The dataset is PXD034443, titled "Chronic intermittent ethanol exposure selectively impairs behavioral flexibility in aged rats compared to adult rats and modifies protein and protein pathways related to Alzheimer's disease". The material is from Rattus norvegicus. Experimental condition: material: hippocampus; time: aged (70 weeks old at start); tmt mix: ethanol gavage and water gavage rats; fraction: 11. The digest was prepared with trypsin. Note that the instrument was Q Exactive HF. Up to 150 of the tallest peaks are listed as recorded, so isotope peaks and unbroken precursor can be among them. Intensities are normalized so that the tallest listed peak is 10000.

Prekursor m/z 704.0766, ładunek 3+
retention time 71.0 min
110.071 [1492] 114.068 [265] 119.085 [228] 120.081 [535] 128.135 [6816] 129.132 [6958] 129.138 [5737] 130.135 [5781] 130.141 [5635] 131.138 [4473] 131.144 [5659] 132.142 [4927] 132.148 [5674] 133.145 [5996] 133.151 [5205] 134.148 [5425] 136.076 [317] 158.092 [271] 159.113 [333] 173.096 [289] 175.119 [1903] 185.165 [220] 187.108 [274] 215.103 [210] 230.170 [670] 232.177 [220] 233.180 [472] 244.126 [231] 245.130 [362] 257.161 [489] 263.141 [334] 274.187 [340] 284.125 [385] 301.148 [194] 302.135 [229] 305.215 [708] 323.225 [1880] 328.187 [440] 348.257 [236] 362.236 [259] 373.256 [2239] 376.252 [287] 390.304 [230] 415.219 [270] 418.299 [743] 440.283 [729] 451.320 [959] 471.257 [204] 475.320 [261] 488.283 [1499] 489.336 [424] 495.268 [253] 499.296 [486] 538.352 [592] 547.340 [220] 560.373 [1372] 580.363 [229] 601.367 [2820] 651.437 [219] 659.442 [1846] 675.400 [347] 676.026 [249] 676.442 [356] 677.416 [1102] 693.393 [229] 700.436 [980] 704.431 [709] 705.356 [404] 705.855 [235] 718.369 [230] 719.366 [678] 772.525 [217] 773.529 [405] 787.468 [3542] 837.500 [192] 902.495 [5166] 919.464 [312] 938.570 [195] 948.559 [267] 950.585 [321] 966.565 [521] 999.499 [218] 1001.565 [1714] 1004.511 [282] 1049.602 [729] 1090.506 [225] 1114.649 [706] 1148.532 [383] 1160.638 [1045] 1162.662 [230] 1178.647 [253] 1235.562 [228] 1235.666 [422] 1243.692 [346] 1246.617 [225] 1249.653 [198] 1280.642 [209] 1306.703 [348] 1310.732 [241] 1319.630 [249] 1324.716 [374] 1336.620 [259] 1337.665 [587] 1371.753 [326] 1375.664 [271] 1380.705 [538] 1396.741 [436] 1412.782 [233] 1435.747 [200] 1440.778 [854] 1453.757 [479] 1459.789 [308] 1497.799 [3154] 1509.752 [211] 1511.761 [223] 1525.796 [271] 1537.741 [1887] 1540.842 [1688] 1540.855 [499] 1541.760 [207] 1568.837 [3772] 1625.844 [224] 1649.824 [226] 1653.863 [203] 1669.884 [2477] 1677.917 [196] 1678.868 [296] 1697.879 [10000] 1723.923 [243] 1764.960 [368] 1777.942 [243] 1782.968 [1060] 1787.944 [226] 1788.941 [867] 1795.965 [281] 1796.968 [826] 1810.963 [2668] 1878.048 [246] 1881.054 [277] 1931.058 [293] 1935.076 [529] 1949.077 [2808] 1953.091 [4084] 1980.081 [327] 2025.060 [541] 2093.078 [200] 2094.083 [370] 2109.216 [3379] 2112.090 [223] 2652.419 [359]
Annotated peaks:
y1 +K(+304.21)	451.32
y2 +S	538.35
y3 +L	651.44
y5 +GE	837.50
y6 +L	950.59
y8 +PD	1162.66
b1 +(+304.21)-L	418.30
b2 +G	475.32
b3 +W(+31.99)	693.39
b5 +VR	948.56
b7 +PD	1160.64
b10 +LGE	1459.79
a1	390.30
intact tag	305.22
tag reporter	128.14
tag reporter	129.13
tag reporter	129.14
tag reporter	130.14
tag reporter	130.14
tag reporter	131.14
tag reporter	131.14
tag reporter	132.14
tag reporter	132.15
tag reporter	133.15
tag reporter	133.15
tag reporter	134.15
Top candidate: (+304.21)-LGW(+31.99)VRPDLGELSK(+304.21)
ID confidence: 40%
Observed mass: 2109.208 Da